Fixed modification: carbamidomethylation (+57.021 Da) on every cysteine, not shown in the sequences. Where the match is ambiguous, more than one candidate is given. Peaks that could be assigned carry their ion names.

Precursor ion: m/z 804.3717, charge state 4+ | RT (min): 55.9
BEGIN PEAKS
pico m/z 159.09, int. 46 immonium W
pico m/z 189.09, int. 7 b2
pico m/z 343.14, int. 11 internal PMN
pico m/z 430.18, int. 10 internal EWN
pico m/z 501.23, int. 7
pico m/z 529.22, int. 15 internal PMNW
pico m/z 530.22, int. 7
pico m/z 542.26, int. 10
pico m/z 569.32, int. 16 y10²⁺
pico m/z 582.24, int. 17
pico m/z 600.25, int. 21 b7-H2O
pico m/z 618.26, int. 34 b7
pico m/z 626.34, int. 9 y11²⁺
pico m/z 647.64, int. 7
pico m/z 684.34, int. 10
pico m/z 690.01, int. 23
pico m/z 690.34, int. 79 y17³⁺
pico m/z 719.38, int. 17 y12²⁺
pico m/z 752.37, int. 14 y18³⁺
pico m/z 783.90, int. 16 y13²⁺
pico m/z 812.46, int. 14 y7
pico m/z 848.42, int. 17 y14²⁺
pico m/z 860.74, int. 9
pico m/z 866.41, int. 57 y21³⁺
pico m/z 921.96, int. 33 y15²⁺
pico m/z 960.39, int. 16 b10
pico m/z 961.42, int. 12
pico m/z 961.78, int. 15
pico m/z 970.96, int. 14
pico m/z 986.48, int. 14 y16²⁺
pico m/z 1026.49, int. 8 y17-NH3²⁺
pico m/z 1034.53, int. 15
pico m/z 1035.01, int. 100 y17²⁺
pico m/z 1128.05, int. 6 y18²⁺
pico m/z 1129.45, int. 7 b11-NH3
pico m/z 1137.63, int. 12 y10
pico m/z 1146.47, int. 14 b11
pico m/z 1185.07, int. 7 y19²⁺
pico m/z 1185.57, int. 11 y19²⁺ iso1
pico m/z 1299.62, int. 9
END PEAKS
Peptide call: STSGPGMPMNWPQ(deam)FEEWNPDLPHTTTKK 90%
PTMs: deamidation on Q13; Chemical formula: C143H208N36O45S2; Precursor mass error: +1.3 ppm; From protein: Protein kinase C and casein kinase substrate in neurons protein 1 (PACSIN1, Q9BY11); Protein positions: 289-316; Taxon: Homo sapiens

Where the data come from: Sample source (organism): Homo sapiens. Proteolysis was carried out with trypsin. Fragmentation = HCD.